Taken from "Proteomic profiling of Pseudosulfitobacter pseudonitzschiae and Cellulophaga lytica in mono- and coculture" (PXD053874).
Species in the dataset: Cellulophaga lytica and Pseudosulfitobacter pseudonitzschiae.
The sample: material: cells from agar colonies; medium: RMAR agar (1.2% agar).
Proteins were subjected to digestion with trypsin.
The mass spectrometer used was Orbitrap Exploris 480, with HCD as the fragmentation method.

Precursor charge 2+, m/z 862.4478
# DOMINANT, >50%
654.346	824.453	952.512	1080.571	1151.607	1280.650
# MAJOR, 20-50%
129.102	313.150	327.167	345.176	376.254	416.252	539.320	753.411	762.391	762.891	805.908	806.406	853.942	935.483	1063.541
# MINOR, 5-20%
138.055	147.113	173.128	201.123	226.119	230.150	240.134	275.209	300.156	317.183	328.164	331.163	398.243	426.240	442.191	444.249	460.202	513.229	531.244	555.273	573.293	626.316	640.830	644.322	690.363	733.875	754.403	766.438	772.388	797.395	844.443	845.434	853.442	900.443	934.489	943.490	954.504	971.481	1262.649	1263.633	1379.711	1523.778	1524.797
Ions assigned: y1+ 147.11, y2+ 275.21, y3+ 376.25, y4+ 539.32, y5+ 654.35, y6+ 753.41, y7+ 824.45, y8+ 952.51, y9+ 1080.57, y10+ 1151.61, y11+ 1280.65, y11++ 640.83, y12+ 1379.71, y12++ 690.36, y13++ 733.88, y14+ 1523.78, y14++ 762.39, y15++ 805.91, b2+ 201.12, b4+ 345.18, b5+ 444.25, b6+ 573.29, b7+ 644.32, b8+ 772.39, b9+ 900.44, b10+ 971.48, y1-H2O+ 129.10, y8-H2O+ 934.49, y8-NH3+ 935.48, y9-NH3+ 1063.54, y11-H2O+ 1262.65, y11-NH3+ 1263.63, y15-NH3++ 797.40, b3-H2O+ 240.13, b4-H2O+ 327.17, b5-H2O+ 426.24, b6-H2O+ 555.27, b7-H2O+ 626.32, a2+ 173.13, a3+ 230.15, a4+ 317.18, a5+ 416.25, a10+ 943.49, precursor-H2O++ 853.44, precursor-NH3++ 853.94, internal VEA 300.16, internal AQQ 328.16, internal SGSV 331.16, y14++ iso1 762.89, y15++ iso1 806.41
Peptide candidates:
* LSGSVEAQQAVDYTKK | confident
Elemental formula: C74H122N20O27 | Monoisotopic mass: 1722.8788 Da | Explained intensity: 88% | Bond coverage: 15 of 15 | Taxon: Cellulophaga lytica | Residues whose order the peaks leave open: none